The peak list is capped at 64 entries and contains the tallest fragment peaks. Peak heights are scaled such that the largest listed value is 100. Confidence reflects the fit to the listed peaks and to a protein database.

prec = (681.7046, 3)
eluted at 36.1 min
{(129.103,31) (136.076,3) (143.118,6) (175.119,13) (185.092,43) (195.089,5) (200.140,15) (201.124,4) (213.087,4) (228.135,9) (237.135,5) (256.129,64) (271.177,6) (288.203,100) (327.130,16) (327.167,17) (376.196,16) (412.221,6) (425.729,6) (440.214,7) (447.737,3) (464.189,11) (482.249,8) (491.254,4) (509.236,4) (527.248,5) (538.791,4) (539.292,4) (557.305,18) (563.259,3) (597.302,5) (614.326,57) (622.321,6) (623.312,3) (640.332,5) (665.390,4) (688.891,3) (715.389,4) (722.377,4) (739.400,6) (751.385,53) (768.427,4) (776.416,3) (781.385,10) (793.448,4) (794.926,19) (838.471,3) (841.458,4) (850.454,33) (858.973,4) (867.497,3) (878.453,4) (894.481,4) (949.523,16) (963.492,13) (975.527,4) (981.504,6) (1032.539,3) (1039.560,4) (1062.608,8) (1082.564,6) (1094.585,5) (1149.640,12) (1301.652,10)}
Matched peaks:
288.203 y2+
614.326 y6+
751.385 y7+
850.454 y8+
557.305 y5+
949.523 y9+
376.196 y7++
327.130 int GPGD
200.140 int AK
175.119 y1+
1149.640 y11+
228.135 int NL
1062.608 y10+
981.504 b10+
425.729 y8++
271.177 y2-NH3+
195.089 int HG
597.302 y6-NH3+
237.135 int VH
878.453 b18++
894.481 b9+
539.292 y5-H2O+
201.124 int LS
538.791 b11-H2O++
688.891 y13++
Candidate peptides:
1) [Carbamyl]-AAAAKPNNLSLVVHGPGDLR | 75%
Precursor neutral mass: 2042.092 Da

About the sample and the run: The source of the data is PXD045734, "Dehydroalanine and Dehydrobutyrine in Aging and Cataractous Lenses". Sample species: Homo sapiens. Recorded for this sample: material: lens fiber cells; extract: urea-soluble fraction. Digestion enzyme: trypsin. Instrument used: Q Exactive. Fragmentation used: HCD.